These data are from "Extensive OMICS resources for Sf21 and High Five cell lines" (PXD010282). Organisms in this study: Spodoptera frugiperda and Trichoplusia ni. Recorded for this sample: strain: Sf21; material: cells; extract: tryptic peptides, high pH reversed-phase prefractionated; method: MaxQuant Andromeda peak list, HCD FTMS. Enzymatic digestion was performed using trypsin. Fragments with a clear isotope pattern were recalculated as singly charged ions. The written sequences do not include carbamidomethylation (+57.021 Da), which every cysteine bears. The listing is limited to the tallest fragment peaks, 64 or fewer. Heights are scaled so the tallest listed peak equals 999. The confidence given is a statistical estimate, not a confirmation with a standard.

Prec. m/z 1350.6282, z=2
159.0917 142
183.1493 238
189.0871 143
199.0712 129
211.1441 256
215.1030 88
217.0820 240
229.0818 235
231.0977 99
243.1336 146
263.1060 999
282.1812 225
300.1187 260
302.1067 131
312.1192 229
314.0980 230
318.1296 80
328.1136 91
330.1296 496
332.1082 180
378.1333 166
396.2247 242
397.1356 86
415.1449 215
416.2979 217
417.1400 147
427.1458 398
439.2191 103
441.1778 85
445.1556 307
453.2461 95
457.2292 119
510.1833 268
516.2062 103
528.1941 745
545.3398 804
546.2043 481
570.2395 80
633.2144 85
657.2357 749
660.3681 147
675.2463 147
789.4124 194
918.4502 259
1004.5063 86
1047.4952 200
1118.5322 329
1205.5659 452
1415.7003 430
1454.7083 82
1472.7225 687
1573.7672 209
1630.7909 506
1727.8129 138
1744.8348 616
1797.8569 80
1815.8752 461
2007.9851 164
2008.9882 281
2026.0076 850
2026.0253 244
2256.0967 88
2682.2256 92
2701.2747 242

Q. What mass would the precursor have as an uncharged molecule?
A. Taking the proton mass 1.00728 off the m/z and then multiplying by 2 gives 2699.242 Da.

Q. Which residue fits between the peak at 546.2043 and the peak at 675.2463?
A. Spacing 129.0420 -> glutamate (E), residue mass 129.0426.

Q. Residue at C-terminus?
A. Lysine, symbol K.

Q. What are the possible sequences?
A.
* [+42.0106]-ADTDTEPLANGTGPLSAEEEDERLK | 99%

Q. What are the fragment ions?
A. 183.1493 [internal PL-CO], 189.0871 [internal DT-CO], 199.0712 [internal DT-H2O], 211.1441 [internal PL], 217.0820 [internal DT], 229.0818 [b2], 231.0977 [internal TE], 282.1812 [internal PLA], 300.1187 [internal TDT-H2O], 312.1192 [b3-H2O], 314.0980 [internal DTD-H2O], 318.1296 [internal TDT], 330.1296 [b3], 332.1082 [internal DTD], 396.2247 [internal PLAN], 416.2979 [y3], 427.1458 [b4-H2O], 445.1556 [b4], 453.2461 [internal PLANG], 528.1941 [b5-H2O], 545.3398 [y4], 546.2043 [b5], 657.2357 [b6-H2O], 660.3681 [y5], 675.2463 [b6], 789.4124 [y6], 918.4502 [y7], 1004.5063 [y19-H2O++], 1047.4952 [y8], 1118.5322 [y9], 1205.5659 [y10], 1415.7003 [y12], 1454.7083 [y13-H2O], 1472.7225 [y13], 1573.7672 [y14], 1630.7909 [y15], 1727.8129 [y16-NH3], 1744.8348 [y16], 1797.8569 [y17-H2O], 1815.8752 [y17], 2007.9851 [y19-H2O], 2008.9882 [y19-NH3], 2026.0076 [y19], 2256.0967 [y21]

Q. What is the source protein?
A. Uncharacterized protein LOC118278690 isoform X1 (LOC118278690, A0A9R0E6L3, Spodoptera frugiperda), residues 2 to 26.

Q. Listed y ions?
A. y3, y4, y5, y6, y7, y8, y9, y10, y12, y13, y14, y15, y16, y17, y19 and y21.

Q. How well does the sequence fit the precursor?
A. Calculation gives m/z 1350.6278, hence an error of +0.3 ppm.

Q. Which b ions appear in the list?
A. b2, b3, b4, b5 and b6.